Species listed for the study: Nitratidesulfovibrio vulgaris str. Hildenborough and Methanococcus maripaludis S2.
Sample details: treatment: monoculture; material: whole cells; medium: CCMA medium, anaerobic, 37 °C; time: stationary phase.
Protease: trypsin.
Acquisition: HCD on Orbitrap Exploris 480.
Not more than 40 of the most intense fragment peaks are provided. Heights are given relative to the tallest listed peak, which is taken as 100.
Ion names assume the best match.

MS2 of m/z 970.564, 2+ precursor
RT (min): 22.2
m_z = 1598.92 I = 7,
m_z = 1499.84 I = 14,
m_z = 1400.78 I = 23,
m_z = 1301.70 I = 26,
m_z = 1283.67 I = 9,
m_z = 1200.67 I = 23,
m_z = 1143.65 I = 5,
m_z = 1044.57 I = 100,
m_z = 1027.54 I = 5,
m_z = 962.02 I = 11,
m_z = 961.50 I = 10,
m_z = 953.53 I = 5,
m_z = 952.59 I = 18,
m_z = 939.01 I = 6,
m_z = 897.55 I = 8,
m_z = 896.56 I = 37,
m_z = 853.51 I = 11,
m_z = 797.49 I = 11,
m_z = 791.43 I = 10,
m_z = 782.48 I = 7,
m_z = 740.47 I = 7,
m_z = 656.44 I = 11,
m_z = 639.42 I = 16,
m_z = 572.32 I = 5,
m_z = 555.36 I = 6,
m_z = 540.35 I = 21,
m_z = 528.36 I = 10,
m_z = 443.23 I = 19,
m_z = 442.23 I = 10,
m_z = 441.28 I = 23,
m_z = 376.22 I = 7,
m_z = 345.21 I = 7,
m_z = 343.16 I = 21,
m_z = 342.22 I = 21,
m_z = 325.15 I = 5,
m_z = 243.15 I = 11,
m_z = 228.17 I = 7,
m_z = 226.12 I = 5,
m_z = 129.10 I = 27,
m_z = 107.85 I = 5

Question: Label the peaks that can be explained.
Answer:
376.22: y3 +TQK
791.43: y8
1044.57: y11 +PGV
1143.65: y12 +V
572.32: y12^2
1200.67: y13 +G
1301.70: y14 +T
1400.78: y15 +V
1499.84: y16 +V
1598.92: y17 +V
243.15: b2 +NK
342.22: b3 +V
441.28: b4 +V
540.35: b5 +V
639.42: b6 +V
740.47: b7 +T
797.49: b8 +G
896.56: b9 +V
129.10: y1-H2O
1027.54: y11-NH3
226.12: b2-NH3
228.17: KV internal

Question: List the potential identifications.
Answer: NKVVVVTGVPGVGGTTVTQK (high, 99%)

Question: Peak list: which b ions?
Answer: b2, b3, b4, b5, b6, b7, b8 and b9.